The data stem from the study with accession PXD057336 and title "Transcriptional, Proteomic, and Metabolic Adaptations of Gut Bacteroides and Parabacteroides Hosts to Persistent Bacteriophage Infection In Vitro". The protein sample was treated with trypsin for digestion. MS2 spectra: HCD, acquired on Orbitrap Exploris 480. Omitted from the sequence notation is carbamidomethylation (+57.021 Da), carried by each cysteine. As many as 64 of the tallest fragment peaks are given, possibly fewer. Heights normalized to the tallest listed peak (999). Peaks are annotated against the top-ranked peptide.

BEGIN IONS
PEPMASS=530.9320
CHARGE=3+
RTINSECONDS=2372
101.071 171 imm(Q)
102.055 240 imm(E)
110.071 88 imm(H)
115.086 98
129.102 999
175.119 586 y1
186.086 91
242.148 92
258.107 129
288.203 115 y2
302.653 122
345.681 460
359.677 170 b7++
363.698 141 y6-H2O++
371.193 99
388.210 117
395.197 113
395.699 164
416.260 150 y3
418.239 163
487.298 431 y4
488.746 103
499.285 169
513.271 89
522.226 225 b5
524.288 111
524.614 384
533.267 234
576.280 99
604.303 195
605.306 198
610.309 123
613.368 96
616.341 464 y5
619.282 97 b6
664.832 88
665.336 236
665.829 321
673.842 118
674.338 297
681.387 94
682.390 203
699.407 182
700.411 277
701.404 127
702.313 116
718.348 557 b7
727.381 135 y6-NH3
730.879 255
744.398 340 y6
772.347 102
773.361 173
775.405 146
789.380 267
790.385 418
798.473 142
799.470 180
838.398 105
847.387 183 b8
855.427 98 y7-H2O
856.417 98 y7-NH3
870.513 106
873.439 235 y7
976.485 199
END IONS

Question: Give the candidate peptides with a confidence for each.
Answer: GPTHEPVEQEAQIR
Estimated confidence: 0.99
Lower-ranked matches: none found

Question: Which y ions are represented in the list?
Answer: y1, y2, y3, y4, y5, y6 and y7.